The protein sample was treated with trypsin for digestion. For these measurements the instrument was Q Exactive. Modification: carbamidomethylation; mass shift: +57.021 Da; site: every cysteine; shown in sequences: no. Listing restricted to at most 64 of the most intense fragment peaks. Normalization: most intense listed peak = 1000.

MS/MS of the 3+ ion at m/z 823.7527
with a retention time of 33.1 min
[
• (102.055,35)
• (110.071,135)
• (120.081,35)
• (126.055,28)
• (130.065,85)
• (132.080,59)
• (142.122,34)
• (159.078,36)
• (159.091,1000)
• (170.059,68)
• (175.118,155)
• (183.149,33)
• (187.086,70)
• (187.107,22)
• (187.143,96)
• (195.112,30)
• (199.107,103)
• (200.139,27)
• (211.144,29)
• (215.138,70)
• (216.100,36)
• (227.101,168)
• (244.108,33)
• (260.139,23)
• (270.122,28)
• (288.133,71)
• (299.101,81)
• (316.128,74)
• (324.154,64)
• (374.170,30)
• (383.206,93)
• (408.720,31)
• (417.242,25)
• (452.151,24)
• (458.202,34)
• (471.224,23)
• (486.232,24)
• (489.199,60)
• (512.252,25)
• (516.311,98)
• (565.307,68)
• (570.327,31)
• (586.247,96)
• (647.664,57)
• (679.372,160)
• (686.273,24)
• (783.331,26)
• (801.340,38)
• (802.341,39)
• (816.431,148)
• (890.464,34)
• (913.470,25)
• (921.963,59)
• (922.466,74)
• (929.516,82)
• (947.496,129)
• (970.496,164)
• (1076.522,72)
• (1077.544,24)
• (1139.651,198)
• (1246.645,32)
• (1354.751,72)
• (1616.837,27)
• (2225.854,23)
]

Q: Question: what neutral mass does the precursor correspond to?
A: From (m/z − 1.00728) × 3 we get 2468.236 Da.

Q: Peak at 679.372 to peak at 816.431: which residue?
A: gap=137.059; residue=histidine (H); residue mass=137.059

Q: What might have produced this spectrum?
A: LTWEPPEFDGGTPILHYVLER (very strong)

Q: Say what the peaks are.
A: {"immonium W": 159.09, "y9": 1139.65, "internal EP": 227.10, "y17(2+)": 970.50, "y5": 679.37, "y1": 175.12, "y6": 816.43, "immonium H": 110.07, "internal TP": 199.11, "y4": 516.31, "internal PPEFD": 586.25, "a2": 187.14, "b3-18": 383.21, "y7": 929.52, "internal WE": 316.13, "y16(2+) 13C": 922.47, "y12": 1354.75, "internal TW": 288.13, "b2": 215.14, "internal EPP": 324.15, "internal PEFD": 489.20, "y16(2+)": 921.96, "immonium E": 102.06, "immonium F": 120.08, "internal PI-28": 183.15, "y9(2+)": 570.33, "y6(2+)": 408.72, "internal PEF": 374.17, "internal PP": 195.11, "internal PI": 211.14, "internal TW-18": 270.12, "y14": 1616.84, "y3": 417.24, "b4-18": 512.25, "internal TW-28": 260.14, "internal PPEF": 471.22}
Probable second peptide in the scan: DVWGIEGPIDAAFTR, charge 2, m/z 823.91; its peaks: b4 458.20, y5 565.31, y8 890.46, y9 947.50, y12 1246.65